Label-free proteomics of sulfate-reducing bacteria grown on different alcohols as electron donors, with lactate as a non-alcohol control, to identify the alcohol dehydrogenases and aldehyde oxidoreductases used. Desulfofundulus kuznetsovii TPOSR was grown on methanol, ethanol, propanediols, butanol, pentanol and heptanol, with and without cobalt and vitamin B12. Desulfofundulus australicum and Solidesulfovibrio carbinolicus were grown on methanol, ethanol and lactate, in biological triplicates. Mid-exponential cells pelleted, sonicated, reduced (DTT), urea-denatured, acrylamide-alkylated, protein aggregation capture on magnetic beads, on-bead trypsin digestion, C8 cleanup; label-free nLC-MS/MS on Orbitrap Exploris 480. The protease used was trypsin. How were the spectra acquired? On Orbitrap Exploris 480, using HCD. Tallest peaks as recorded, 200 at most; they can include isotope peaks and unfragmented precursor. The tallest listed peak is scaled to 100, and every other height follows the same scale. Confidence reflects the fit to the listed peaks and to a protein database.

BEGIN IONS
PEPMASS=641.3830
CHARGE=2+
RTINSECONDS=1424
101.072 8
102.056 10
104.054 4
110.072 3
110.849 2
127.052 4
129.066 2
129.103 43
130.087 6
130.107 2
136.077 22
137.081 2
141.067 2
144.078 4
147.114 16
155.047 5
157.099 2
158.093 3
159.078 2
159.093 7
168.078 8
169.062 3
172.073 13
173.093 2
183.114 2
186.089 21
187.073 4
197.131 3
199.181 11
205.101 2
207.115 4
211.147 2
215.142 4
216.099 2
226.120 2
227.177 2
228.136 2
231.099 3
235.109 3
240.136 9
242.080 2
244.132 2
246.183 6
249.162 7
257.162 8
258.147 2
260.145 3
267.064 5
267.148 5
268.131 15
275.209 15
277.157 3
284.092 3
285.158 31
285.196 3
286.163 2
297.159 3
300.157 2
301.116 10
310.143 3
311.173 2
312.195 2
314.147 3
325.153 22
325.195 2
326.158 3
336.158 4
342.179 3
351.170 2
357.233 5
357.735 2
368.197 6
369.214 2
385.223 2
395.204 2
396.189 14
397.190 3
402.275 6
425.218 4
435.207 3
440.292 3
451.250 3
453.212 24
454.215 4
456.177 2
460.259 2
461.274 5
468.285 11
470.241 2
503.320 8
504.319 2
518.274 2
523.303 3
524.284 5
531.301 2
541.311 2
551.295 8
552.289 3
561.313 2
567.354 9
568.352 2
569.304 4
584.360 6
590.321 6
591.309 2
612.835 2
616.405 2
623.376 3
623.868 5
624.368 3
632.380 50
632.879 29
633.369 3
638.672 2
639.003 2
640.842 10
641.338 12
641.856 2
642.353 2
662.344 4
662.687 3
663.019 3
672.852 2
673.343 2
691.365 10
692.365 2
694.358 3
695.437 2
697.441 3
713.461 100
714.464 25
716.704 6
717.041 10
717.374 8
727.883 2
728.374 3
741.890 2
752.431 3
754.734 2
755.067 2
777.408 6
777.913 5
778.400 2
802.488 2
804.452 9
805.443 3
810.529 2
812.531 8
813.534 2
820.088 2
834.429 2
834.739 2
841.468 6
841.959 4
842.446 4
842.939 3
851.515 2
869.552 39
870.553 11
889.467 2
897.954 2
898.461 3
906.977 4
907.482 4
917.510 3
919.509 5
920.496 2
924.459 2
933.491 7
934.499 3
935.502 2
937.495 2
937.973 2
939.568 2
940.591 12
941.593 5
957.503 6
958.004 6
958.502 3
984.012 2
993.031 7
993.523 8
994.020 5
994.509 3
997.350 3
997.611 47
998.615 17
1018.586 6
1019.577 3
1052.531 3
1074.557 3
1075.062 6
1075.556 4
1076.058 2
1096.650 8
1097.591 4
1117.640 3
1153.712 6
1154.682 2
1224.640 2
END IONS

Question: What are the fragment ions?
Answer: 101.072 is a1+, 129.066 is internal GA, 129.103 is y1-H2O+, 130.087 is y1-NH3+, 130.107 is y1-H2O+ iso1, 141.067 is internal TG-H2O, 147.114 is y1+, 157.099 is internal GV, 158.093 is a2+, 159.078 is internal TG, 168.078 is b2-H2O+, 169.062 is b2-NH3+, 186.089 is b2+, 197.131 is internal VP, 211.147 is internal PL, 215.142 is internal LT, 228.136 is internal VGA, 240.136 is internal TGV-H2O, 246.183 is y2+, 257.162 is a3+, 258.147 is internal TGV, 267.148 is b3-H2O+, 268.131 is b3-NH3+, 285.158 is b3+, 286.163 is b3+ iso1, 312.195 is internal PLT, 325.153 is b4-NH3+, 326.158 is b4-NH3+ iso1, 342.179 is b4+, 357.233 is y7++, 357.735 is y7++ iso1, 369.214 is internal PLTG, 395.204 is b5-H2O+, 396.189 is b5-NH3+, 397.190 is b5-NH3+ iso1, 402.275 is y4+, 453.212 is b6-NH3+, 454.215 is b6-NH3+ iso1, 468.285 is internal PLTGV, 470.241 is b6+, 503.320 is y5+, 504.319 is y5+ iso1, 541.311 is a7+, 551.295 is b7-H2O+, 567.354 is internal PLTGVV, 569.304 is b7+, 616.405 is y6+, 632.380 is parent-H2O++, 632.879 is parent-H2O++ iso1, 713.461 is y7+, 714.464 is y7+ iso1, 812.531 is y8+, 813.534 is y8+ iso1, 869.552 is y9+, 870.553 is y9+ iso1, 919.509 is b11-H2O+, 920.496 is b11-NH3+, 940.591 is y10+, 941.593 is y10+ iso1, 997.611 is y11+, 998.615 is y11+ iso1, 1117.640 is b13-H2O+, 1153.712 is y13+

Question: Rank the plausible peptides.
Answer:
* QGVGAGVPLTGVVK [secure, 99%]

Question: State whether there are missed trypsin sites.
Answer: Count: 0.